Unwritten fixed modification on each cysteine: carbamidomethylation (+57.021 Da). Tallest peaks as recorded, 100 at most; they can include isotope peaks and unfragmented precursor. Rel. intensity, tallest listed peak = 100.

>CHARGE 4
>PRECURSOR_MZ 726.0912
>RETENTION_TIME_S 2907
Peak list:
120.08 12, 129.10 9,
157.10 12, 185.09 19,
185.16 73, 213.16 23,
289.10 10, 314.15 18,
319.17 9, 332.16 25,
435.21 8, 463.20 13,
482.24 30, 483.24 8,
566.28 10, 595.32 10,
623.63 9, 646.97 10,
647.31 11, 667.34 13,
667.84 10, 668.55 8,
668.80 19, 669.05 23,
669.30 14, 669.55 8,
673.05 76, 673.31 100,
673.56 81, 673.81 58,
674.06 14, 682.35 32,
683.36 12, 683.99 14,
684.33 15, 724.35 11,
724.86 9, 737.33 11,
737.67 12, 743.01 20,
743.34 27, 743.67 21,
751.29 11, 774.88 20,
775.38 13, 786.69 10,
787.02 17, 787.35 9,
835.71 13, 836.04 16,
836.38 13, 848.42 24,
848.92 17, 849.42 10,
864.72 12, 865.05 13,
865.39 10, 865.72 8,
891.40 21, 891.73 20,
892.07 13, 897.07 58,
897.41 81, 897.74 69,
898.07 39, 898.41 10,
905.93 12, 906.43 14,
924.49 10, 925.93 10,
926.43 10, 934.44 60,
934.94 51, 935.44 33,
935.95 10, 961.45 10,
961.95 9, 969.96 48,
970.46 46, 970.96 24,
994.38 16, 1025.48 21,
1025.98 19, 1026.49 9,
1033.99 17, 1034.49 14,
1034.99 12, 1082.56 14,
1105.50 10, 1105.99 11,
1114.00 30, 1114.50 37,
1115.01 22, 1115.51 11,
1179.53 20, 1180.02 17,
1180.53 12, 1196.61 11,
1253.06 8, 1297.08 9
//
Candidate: VIPSFMCQAGDFTNHNGTGGKSIYGSR
Conf.: 99%
Formula: C124H189N37O40S2 | Theoretical neutral mass: 2900.3334 Da | Share of listed intensity explained: 87% | Bonds covered: 20 of 26 | Protein match: Peptidyl-prolyl cis-trans isomerase F, mitochondrial (PPIF, P30405) | Location: 98-124 | Protein's organism: Homo sapiens | Order not fixed by the main ion series: V1-I2, G17-T18, G19-K21, G25-R27
Peak identities:
- y25++++ isotope, 673.31
- y25++++ 2nd isotope, 673.56
- y25+++ isotope, 897.41
- y25++++, 673.05
- a2, 185.16
- y25+++ 2nd isotope, 897.74
- y18++, 934.44
- y25+++, 897.07
- y25++++ 3rd isotope, 673.81
- y18++ isotope, 934.94
- y19++, 969.96
- y19++ isotope, 970.46
- y25+++ 3rd isotope, 898.07
- y21++ isotope, 1114.50
- y18++ 2nd isotope, 935.44
- y6, 682.35
- y4, 482.24
- y21++, 1114.00
- y21+++ isotope, 743.34
- internal PSF, 332.16
- y19++ 2nd isotope, 970.96
- y16++, 848.42
- b2, 213.16
- y21++ 2nd isotope, 1115.01
- y20-NH3++, 1025.48
- y21+++ 2nd isotope, 743.67
- y22++, 1179.53
- y21+++, 743.01
- y15++, 774.88
- y20-NH3++ isotope, 1025.98
- internal PS, 185.09
- internal PSF-H2O, 314.15
- y16++ isotope, 848.92
- y20++, 1033.99
- y22+++ isotope, 787.02
- y22++ isotope, 1180.02
- y23+++ isotope, 836.04
- y11, 1082.56
- y20++ isotope, 1034.49
- y17++ isotope, 906.43
- y23+++ 2nd isotope, 836.38
- y13++, 667.34
- internal PSFM, 463.20
- y23+++, 835.71
- y15++ isotope, 775.38
- y24+++ isotope, 865.05
- y6 isotope, 683.36
- Imm-F, 120.08
- internal PS-CO, 157.10
- y24+++, 864.72
- y22++ 2nd isotope, 1180.53
- y20++ 2nd isotope, 1034.99
- y17++, 905.93
- y14++, 724.35
- y21++ 3rd isotope, 1115.51
- y12, 1196.61
- y19+++ isotope, 647.31
- internal PSFMCQ, 751.29
- y21-NH3++ isotope, 1105.99
- y21-NH3++, 1105.50
- y24+++ 2nd isotope, 865.39
- y19+++, 646.97
- y18++ 3rd isotope, 935.95
- y22+++, 786.69
- y19-NH3++, 961.45
- y9, 924.49
- internal CQ, 289.10
- y18-NH3++, 925.93
- y5, 595.32
- y13++ isotope, 667.84
- y16++ 2nd isotope, 849.42
- y3, 319.17
- y20-NH3++ 2nd isotope, 1026.49
- y22+++ 2nd isotope, 787.35
- y19-NH3++ isotope, 961.95
- y14++ isotope, 724.86
- y23++, 1253.06
- y24+++ 3rd isotope, 865.72
- y4 isotope, 483.24

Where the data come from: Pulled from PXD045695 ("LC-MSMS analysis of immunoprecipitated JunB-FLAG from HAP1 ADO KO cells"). Species sampled: Homo sapiens. Conditions of this sample: strain: HAP1; material: cells; genotype: ADO knockout, transfected with JUNB-FLAG plasmid; health: chronic myelogenous leukemia derived cell line; treatment: non-targeting control siRNA; dose: 25 nM siRNA; medium: IMDM; extract: JUNB-FLAG immunoprecipitation (Flag-Trap), Arg-C digest. Acquired on Orbitrap Eclipse with HCD.